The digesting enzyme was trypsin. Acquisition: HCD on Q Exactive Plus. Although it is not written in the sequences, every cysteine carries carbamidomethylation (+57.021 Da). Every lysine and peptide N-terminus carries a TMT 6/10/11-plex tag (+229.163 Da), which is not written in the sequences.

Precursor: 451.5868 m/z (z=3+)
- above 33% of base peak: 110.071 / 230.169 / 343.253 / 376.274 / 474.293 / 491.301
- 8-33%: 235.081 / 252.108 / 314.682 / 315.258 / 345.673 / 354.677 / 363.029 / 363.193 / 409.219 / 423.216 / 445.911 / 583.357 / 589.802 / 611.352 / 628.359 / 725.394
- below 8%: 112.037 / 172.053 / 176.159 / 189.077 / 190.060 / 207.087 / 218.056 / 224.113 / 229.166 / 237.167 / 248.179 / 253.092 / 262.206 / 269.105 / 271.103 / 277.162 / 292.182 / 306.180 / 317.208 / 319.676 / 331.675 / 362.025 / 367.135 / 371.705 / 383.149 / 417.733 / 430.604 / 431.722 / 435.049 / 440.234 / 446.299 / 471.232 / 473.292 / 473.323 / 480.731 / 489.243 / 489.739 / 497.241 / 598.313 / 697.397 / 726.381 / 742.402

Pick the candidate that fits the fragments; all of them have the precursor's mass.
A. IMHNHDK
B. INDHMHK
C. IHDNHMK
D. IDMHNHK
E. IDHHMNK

A. Matches among the b and y ions: 13 for A, 3 for B, 3 for C, 4 for D and 3 for E.

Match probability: 0.99
Assignments: 110.071 is imm(H), 230.169 is intact tag, 376.274 is y1, 474.293 is b2, 491.301 is y2, 343.253 is b1, 445.911 is p-NH3+++, 314.682 is y3++, 315.258 is a1, 611.352 is b3, 628.359 is y3, 725.394 is b4, 423.216 is b5-NH3++, 252.108 is int. HN, 583.357 is a3, 363.193 is y4-NH3++, 306.180 is b3++, 371.705 is y4++, 253.092 is int. HD, 269.105 is int. MH, 446.299 is a2, 480.731 is b6-NH3++, 431.722 is y5-NH3++, 497.241 is y6-NH3++, 440.234 is y5++, 697.397 is a4, 489.243 is b6++, 224.113 is int. HN-CO, 367.135 is int. NHD, 742.402 is y4, 473.292 is y2-H2O, 383.149 is int. MHN